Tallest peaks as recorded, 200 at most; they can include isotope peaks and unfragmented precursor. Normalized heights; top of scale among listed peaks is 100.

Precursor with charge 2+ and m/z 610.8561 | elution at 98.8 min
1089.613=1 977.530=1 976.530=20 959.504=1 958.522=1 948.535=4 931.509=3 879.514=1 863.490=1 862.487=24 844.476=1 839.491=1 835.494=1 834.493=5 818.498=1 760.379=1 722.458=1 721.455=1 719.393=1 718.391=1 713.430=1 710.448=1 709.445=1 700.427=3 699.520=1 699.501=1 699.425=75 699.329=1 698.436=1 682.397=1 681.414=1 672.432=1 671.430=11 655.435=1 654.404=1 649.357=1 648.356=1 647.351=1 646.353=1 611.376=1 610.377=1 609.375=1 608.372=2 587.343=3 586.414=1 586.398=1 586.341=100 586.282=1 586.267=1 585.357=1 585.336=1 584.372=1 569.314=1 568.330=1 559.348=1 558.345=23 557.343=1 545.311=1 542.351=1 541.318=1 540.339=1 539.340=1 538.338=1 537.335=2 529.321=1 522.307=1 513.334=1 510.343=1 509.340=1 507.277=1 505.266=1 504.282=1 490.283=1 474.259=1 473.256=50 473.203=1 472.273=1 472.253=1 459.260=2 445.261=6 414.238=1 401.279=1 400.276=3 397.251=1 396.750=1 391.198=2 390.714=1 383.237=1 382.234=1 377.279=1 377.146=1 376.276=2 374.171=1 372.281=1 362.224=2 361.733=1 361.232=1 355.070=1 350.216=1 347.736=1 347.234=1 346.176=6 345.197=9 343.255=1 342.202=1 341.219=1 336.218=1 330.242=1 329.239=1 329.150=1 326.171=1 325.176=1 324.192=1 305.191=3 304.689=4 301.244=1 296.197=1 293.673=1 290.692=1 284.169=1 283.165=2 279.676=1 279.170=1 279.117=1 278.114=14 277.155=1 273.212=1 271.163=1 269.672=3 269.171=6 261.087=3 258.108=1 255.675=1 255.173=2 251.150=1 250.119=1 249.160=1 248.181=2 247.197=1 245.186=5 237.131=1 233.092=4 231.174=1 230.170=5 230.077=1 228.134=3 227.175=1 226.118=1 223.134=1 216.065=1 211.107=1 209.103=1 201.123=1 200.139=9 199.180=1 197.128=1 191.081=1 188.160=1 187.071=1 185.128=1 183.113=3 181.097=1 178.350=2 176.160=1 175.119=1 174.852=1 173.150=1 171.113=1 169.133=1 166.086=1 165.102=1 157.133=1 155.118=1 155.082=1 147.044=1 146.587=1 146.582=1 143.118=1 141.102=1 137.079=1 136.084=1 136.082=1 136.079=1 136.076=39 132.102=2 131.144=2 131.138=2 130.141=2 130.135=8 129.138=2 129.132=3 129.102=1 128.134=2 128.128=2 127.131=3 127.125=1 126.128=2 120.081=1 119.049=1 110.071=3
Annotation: y1 = 132.102, y2 = 245.186, b1 = 345.197, b2 = 473.256, b3 = 586.341, b4 = 699.425, b5 = 862.487, b6 = 976.530, b7 = 1089.613, y2-H2O = 227.175, y3-H2O = 341.219, y3-NH3 = 342.202, y4-H2O = 504.282, y4-NH3 = 505.266, b3-H2O = 568.330, b3-NH3 = 569.314, b4-H2O = 681.414, b4-NH3 = 682.397, b5-H2O = 844.476, b6-H2O = 958.522, b6-NH3 = 959.504, a2 = 445.261, a3 = 558.345, a4 = 671.430, a5 = 834.493, a6 = 948.535, internal-NL-CO = 200.139, internal-NL = 228.134, internal-IY-CO = 249.160, internal-YN-CO = 250.119, internal-IY = 277.155, internal-YN = 278.114, internal-IYN = 391.198, imm Y = 136.076, tag ion = 230.170, tag reporter = 126.128, tag reporter = 127.125, tag reporter = 127.131, tag reporter = 128.128, tag reporter = 128.134, tag reporter = 129.132, tag reporter = 129.138, tag reporter = 130.135, tag reporter = 130.141, tag reporter = 131.138, tag reporter = 131.144, tag ion M+1 = 231.174, internal-YN M+1 = 279.117, b2 M+1 = 474.259, a3 M+1 = 559.348, b3 M+1 = 587.343, a4 M+1 = 672.432, b4 M+1 = 700.427, a5 M+1 = 835.494, b5 M+1 = 863.490, b6 M+1 = 977.530
Peptide: [TMT6plex]-DQLIYNLL [0.99]
Mods: a TMT 6/10/11-plex tag on the N-terminus
Calculated monoisotopic mass: 1219.7015 Da
Precursor mass error: -3.2 ppm
Taxon: Homo sapiens
Cleavage: one end was not made by the enzyme

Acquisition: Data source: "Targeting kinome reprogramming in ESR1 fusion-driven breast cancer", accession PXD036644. The study covers Homo sapiens and Mus musculus. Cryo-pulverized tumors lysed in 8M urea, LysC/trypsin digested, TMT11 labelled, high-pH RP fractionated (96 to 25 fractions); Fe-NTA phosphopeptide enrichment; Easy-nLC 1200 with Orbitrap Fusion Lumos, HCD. Enzymatic digestion was performed using trypsin. Fragmentation technique: HCD.